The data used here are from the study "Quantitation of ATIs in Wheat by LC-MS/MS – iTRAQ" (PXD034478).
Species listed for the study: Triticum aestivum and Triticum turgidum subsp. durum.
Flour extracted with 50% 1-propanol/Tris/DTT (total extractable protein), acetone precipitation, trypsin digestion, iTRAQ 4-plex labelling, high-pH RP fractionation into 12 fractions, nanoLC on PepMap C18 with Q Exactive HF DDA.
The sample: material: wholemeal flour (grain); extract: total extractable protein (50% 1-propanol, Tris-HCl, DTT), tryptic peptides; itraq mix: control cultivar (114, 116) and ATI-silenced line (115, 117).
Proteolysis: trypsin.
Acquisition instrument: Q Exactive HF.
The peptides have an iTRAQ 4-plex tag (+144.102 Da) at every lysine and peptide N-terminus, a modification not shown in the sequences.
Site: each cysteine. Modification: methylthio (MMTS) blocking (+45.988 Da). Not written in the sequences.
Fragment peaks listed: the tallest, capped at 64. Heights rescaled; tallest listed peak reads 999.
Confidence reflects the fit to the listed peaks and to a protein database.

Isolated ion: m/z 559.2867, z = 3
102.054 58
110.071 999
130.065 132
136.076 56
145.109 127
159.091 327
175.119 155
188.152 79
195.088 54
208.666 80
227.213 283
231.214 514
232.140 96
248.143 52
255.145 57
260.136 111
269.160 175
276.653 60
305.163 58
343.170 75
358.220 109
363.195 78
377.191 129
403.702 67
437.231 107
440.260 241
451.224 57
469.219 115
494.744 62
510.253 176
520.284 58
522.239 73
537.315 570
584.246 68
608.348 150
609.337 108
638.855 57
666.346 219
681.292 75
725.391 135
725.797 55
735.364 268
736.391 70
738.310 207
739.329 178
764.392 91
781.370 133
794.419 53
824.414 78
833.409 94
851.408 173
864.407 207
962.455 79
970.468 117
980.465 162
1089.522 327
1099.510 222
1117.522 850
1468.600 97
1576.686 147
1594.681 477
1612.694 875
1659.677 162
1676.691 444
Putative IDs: {"HGGNVGDTWAPPAPR": "99%"}
Precursor mass error: +2.0 ppm; Intensity explained: 31%; Precursor neutral mass: 1674.838 Da; Order not shown by the fragments: H1-N4, P12-P14
Identified fragments: 110.071 imm. H, 537.315 y5, 159.091 imm. W, 440.260 y4, 666.346 b6, 864.407 b8-H2O, 510.253 b4, 269.160 y5++, 175.119 y1, 608.348 y6, 781.370 b7, 145.109 cleaved tag, 305.163 b5++, 520.284 y5-NH3, 255.145 y2-NH3, 794.419 y7